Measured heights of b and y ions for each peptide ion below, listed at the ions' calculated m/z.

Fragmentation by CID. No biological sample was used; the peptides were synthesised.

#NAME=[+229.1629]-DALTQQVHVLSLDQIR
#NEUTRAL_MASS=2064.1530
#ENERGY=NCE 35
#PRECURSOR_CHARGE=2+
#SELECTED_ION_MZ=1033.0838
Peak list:
345.197 | 190 b1; 416.234 | 666 b2; 529.318 | 392 b3
531.289 | 95 y4; 561.809 | 83 b8^2; 611.343 | 59 b9^2
630.366 | 143 b4; 644.373 | 83 y5; 654.375 | 12 y11^2
667.885 | 12 b10^2; 711.401 | 83 b11^2; 731.405 | 416 y6
758.425 | 309 b5; 767.943 | 24 b12^2; 768.928 | 12 y13^2
825.457 | 107 b13^2; 844.489 | 606 y7; 860.989 | 285 y15^2
886.483 | 999 b6; 889.486 | 107 b14^2; 943.557 | 380 y8
946.028 | 83 b15^2; 985.552 | 666 b7; 1080.616 | 797 y9
1122.610 | 404 b8; 1179.684 | 369 y10; 1221.679 | 345 b9
1307.743 | 297 y11; 1334.763 | 190 b10; 1421.795 | 24 b11
1435.802 | 166 y12; 1534.879 | 36 b12; 1536.849 | 250 y13
1649.906 | 404 b13; 1720.970 | 119 y15; 1777.965 | 24 b14
1891.049 | 107 b15

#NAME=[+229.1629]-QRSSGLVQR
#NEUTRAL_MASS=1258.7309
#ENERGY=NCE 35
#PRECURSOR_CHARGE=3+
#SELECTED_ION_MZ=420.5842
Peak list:
152.092 | 10 y2^2; 175.119 | 489 y1; 201.627 | 61 y3^2
258.169 | 255 y4^2; 286.679 | 224 y5^2; 301.185 | 82 b3^2
303.178 | 224 y2; 330.195 | 163 y6^2; 344.701 | 133 b4^2
358.229 | 133 b1; 373.211 | 143 b5^2; 373.711 | 102 y7^2
402.246 | 877 y3; 429.753 | 285 b6^2; 451.762 | 41 y8^2
479.288 | 764 b7^2; 514.330 | 31 b2; 515.330 | 153 y4
543.317 | 999 b8^2; 572.352 | 224 y5; 601.362 | 51 b3
659.383 | 112 y6; 688.394 | 20 b4; 745.415 | 20 b5
746.416 | 122 y7; 858.500 | 41 b6; 957.568 | 41 b7

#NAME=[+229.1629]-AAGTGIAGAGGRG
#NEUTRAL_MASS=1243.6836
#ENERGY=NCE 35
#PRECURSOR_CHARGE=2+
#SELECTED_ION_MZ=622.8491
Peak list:
232.140 | 10 y2; 273.143 | 300 y7^2; 289.162 | 20 y3
301.207 | 450 b1; 329.685 | 40 y8^2; 346.183 | 50 y4
358.196 | 30 y9^2; 372.244 | 270 b2; 408.720 | 80 y10^2
417.220 | 100 y5; 429.266 | 290 b3; 437.230 | 50 y11^2
472.749 | 120 y12^2; 474.242 | 230 y6; 530.314 | 390 b4
545.279 | 450 y7; 585.333 | 999 b12^2; 587.335 | 749 b5
658.363 | 210 y8; 700.419 | 619 b6; 715.385 | 340 y9
771.456 | 639 b7; 816.432 | 190 y10; 828.478 | 300 b8
873.454 | 519 y11; 899.515 | 400 b9; 944.491 | 789 y12
956.536 | 180 b10; 1013.558 | 50 b11